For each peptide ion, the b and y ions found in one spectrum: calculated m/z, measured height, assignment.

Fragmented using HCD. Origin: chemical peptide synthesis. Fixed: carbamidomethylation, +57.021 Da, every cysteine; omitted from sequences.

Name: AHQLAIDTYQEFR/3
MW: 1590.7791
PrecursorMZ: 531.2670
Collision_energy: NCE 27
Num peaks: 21
175.12 10 y1
209.10 15 b2
261.15 1 b5(2+)
290.15 5 y4(2+)
322.19 21 y2
337.16 11 b3
371.68 12 y5(2+)
375.20 4 b7(2+)
425.72 12 b8(2+)
450.25 18 b4
451.23 44 y3
521.28 68 b5
579.29 100 y4
634.37 24 b6
742.35 43 y5
749.39 25 b7
843.40 23 y6
850.44 23 b8
958.43 24 y7
1013.51 2 b9
1071.51 4 y8

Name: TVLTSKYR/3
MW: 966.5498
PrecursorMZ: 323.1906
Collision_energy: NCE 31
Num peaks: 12
175.12 34 y1
201.12 10 b2
233.64 4 y3(2+)
277.16 13 y4(2+)
327.68 37 y5(2+)
338.18 31 y2
384.22 21 y6(2+)
433.76 3 y7(2+)
466.28 22 y3
553.31 86 y4
654.36 100 y5
767.44 9 y6

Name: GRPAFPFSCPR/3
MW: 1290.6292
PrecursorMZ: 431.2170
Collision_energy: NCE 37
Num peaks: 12
175.12 26 y1
214.13 25 b2
265.15 4 b5(2+)
272.17 23 y2
311.18 4 b3
313.67 4 b6(2+)
382.22 55 b4
432.20 12 y3
519.23 100 y4
529.29 98 b5
666.30 69 y5
763.36 31 y6

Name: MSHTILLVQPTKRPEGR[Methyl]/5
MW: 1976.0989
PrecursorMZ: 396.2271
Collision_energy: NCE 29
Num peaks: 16
189.13 5 y1
246.16 8 y2
318.85 5 y8(3+)
356.14 2 b3
378.73 5 y6(2+)
429.25 10 y7(2+)
457.19 4 b4
472.25 8 y4
477.78 100 y8(2+)
541.81 21 y9(2+)
570.27 4 b5
591.34 25 y10(2+)
647.88 9 y11(2+)
683.35 5 b6
704.43 3 y12(2+)
796.44 3 b7

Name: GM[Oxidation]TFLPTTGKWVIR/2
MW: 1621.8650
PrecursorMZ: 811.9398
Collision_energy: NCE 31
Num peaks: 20
175.12 4 y1
205.06 7 b2
288.20 1 y2
306.11 11 b3
387.27 2 y3
453.18 6 b4
529.31 16 y9(2+)
566.26 3 b5
573.35 3 y4
585.85 6 y10(2+)
659.39 2 y11(2+)
701.45 2 y5
709.91 4 y12(2+)
758.47 4 y6
859.51 3 y7
960.56 4 y8
1057.62 100 y9
1170.70 14 y10
1317.77 4 y11
1418.82 3 y12

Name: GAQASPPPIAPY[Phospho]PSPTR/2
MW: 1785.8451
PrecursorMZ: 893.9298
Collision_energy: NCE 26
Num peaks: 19
257.12 5 b3
328.16 4 b4
415.19 13 b5
512.25 3 b6
557.30 2 y5
589.78 2 y10(2+)
609.30 1 b7
638.31 5 y11(2+)
686.84 100 y12(2+)
730.35 6 y13(2+)
819.44 3 b9
890.47 5 b10
897.39 16 y7
968.42 9 y8
1178.56 5 y10
1275.61 11 y11
1372.67 35 y12
1459.70 4 y13
1530.74 1 y14

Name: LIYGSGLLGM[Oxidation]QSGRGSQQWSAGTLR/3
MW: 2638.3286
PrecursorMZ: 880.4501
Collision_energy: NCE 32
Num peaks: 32
175.12 26 y1
227.18 79 b2
288.20 4 y2
390.24 2 b3
446.27 13 y4
447.26 6 b4
517.31 11 y5
591.31 15 b6
604.34 23 y6
673.85 4 y12(2+)
702.36 15 y13(2+)
704.40 6 b7
745.88 17 y14(2+)
790.42 19 y7
809.91 21 y15(2+)
883.42 17 y16(2+)
911.93 94 y17(2+)
918.48 11 y8
968.48 64 y18(2+)
1021.54 47 b10
1025.02 17 y19(2+)
1046.54 9 y9
1053.53 34 y20(2+)
1097.05 19 y21(2+)
1097.54 30 b21(2+)
1125.56 79 y22(2+)
1126.05 77 b22(2+)
1133.57 6 y10
1176.57 43 b23(2+)
1190.59 13 y11
1207.09 100 y23(2+)
1263.63 4 y24(2+)

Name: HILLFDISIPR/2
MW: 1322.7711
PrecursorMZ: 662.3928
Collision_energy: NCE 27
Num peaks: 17
251.15 65 b2
272.17 6 y2
364.23 15 b3
385.26 2 y3
472.29 4 y4
477.32 10 b4
585.37 13 y5
624.39 3 b5
700.40 8 y6
739.41 6 b6
847.47 22 y7
852.50 2 b7
939.53 2 b8
960.55 24 y8
1052.61 1 b9
1073.64 100 y9
1186.72 13 y10

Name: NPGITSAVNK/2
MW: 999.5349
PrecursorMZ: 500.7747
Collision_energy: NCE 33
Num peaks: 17
147.11 14 y1
212.10 40 b2
261.16 41 y2
269.12 21 b3
310.17 1 y6(2+)
360.22 12 y3
382.21 6 b4
431.26 13 y4
443.75 92 y9(2+)
483.26 15 b5
518.29 49 y5
619.34 100 y6
641.33 2 b7
732.43 25 y7
740.39 2 b8
789.45 50 y8
886.50 4 y9

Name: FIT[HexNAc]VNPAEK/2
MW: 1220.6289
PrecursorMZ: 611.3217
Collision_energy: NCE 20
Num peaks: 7
147.11 2 y1
261.16 100 b2
444.25 14 y4
558.29 24 y5
565.29 3 b3
657.36 32 y6
961.48 33 y7

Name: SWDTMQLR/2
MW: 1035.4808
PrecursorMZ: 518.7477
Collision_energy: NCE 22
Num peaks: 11
175.12 4 y1
274.12 54 b2
288.20 4 y2
389.15 12 b3
416.26 7 y3
475.23 5 y7(2+)
490.19 5 b4
547.30 10 y4
621.23 2 b5
648.35 22 y5
763.38 100 y6

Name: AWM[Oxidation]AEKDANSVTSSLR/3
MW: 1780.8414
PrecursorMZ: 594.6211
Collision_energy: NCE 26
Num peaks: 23
175.12 3 y1
258.12 27 b2
282.16 4 y5(2+)
375.24 7 y3
405.16 6 b3
460.20 1 b8(2+)
462.27 19 y4
476.20 3 b4
517.22 6 b9(2+)
560.74 8 b10(2+)
563.31 100 y5
605.24 4 b5
653.83 4 y12(2+)
662.38 20 y6
689.35 26 y13(2+)
749.42 13 y7
762.87 59 y14(2+)
863.46 5 y8
919.40 5 b8
934.50 3 y9
1033.44 4 b9
1049.52 5 y10
1120.47 4 b10